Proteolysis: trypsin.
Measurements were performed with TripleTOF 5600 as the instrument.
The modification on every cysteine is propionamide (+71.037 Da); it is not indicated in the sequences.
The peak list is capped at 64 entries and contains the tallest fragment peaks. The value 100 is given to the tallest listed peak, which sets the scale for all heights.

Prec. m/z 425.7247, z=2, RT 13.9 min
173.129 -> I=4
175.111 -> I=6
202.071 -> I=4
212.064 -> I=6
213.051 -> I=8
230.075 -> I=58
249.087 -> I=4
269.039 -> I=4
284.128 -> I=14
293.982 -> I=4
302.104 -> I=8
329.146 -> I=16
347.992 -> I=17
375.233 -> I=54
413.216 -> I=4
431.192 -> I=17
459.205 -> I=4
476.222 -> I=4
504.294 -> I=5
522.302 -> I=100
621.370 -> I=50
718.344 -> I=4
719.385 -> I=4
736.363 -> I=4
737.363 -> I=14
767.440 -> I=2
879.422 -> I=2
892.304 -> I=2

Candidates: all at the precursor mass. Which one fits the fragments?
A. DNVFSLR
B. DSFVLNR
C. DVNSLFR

Answer: A

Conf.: 95%
Identified fragments:
y3: 375.23
y4: 522.30
y5: 621.37
b2: 230.08
b3: 329.15
b4: 476.22
y4-18: 504.29
b2-18: 212.06
b2-17: 213.05